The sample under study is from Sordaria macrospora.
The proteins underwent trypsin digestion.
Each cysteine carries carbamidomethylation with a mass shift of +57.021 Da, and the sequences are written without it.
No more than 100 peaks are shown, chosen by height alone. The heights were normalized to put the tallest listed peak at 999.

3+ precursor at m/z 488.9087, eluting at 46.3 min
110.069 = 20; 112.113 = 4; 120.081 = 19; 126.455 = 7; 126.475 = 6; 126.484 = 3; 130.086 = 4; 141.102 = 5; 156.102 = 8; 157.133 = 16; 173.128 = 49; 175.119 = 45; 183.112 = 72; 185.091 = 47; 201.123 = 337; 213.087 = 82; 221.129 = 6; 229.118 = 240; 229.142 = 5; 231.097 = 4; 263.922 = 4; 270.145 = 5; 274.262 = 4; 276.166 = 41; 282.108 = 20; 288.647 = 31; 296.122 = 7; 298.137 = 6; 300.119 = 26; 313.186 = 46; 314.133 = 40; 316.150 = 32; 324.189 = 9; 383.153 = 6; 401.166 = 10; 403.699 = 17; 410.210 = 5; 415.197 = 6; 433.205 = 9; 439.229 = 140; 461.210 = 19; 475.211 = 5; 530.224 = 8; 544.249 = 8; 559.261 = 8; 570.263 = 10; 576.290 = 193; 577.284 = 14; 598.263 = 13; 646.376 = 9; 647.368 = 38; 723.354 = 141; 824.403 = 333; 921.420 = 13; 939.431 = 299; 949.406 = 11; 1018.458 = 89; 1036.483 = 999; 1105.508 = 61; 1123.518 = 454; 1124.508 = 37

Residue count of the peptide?
Residues: 12.

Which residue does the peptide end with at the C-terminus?
That is arginine (R).

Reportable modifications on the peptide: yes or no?
None.

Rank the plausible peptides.
IDISPDTFHYTR [0.99]

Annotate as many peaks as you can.
y1 175.119
y2 276.166
y3 439.229
y4 576.290
y4(2+) 288.647
y5 723.354
y6 824.403
y7 939.431
y8 1036.483
y9 1123.518
b2 229.118
y4-NH3 559.261
y6-H2O(2+) 403.699
y7-H2O 921.420
y7-H2O(2+) 461.210
y9-H2O 1105.508
b3-H2O 324.189
a2 201.123
int. SP 185.091
int. PD 213.087
int. SPD-H2O 282.108
int. PDT-H2O 296.122
int. DIS-H2O 298.137
int. SPD 300.119
int. PDT 314.133
int. DIS 316.150
int. SPDT 401.166
int. PDTFH 598.263
immonium H 110.069
immonium F 120.081

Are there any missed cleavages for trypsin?
Missed cleavages: none.

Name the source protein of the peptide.
Aldehyde dehydrogenase (SMACR_08869, A0A8S8ZEQ2), residues 142 to 153.

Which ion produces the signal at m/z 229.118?
At m/z 229.118: b2, corresponding to the first 2 residues (ID), charge 1+.

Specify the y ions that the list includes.
y1, y2, y3, y4, y5, y6, y7, y8 and y9.